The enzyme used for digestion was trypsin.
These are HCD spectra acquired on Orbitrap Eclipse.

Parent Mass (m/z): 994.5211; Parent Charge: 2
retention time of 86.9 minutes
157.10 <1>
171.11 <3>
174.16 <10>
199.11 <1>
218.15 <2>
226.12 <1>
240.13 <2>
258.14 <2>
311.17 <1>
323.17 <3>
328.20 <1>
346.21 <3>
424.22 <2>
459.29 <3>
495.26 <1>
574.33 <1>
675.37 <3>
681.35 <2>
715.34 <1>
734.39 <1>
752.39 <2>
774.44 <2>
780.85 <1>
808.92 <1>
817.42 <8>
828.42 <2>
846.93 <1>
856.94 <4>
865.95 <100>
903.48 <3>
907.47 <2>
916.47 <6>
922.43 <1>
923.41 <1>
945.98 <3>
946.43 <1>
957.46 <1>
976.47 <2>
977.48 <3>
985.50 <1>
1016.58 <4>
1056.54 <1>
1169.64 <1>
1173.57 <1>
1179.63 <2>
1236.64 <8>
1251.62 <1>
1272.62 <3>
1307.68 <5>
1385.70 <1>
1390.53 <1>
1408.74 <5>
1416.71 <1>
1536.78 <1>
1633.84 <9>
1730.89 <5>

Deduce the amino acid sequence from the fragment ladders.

The 2+ precursor ion, m/z 994.5211, has neutral mass 1987.028 Da.

y series read C-terminus first; origin at water plus a proton (19.018):
y2 218.15: +199.13 = a gap that fits A + K (order open)
y3 346.21: +128.06 = Q
y4 459.29: +113.08 = L/I
y5 574.33: +115.04 = D
y6 675.37: +101.04 = T
y7 774.44: +99.07 = V
y8 903.48: +129.04 = E
y9 1016.58: +113.10 = L/I
y10 1179.63: +163.05 = Y
y11 1236.64: +57.01 = G
y12 1307.68: +71.04 = A
y13 1408.74: +101.06 = T
y15 1633.84: +225.10 = a gap that fits P + Q (order open)
y16 1730.89: +97.05 = P
Delta mass, final y ion to intact peptide (MH+): 257.14 = a gap that fits E + K, or R + T (order open)

Take a proton (1.007) as the start and read the b series from the N-terminus:
b? 157.10: +156.09 = a gap that fits R, or G + V (order open)
b? 258.14: +101.04 = T
b? 681.35: +423.21 = residues not identified by this step
b? 752.39: +71.04 = A

Combined: [156.09]TP[225.10]TAGYLEVTDLQ[199.13]. These steps give only the mass of each gap. L is written for L/I.

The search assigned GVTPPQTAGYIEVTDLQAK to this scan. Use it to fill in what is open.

- GV: calculated 156.090, observed 156.09
- PQ: calculated 225.111, observed 225.10
- AK: calculated 199.132, observed 199.13
Total: 1987.026 Da calculated, 1987.028 Da from the precursor.

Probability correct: 99%
Explained peaks: 157.10 = b2; 171.11 = int(TP-CO); 199.11 = int(TP); 218.15 = y2; 226.12 = int(PQ); 240.13 = b3-H2O; 258.14 = b3; 323.17 = int(PPQ); 328.20 = y3-H2O; 346.21 = y3; 424.22 = int(TPPQ); 459.29 = y4; 495.26 = int(PPQTA); 574.33 = y5; 675.37 = y6; 681.35 = b7; 734.39 = b8-H2O; 752.39 = b8; 774.44 = y7; 808.92 = y15-NH3(2+); 817.42 = y15(2+); 856.94 = y16-H2O(2+); 865.95 = y16(2+); 903.48 = y8; 907.47 = y17-H2O(2+); 916.47 = y17(2+); 985.50 = p-H2O(2+); 1016.58 = y9; 1179.63 = y10; 1236.64 = y11; 1307.68 = y12; 1408.74 = y13; 1536.78 = y14; 1633.84 = y15; 1730.89 = y16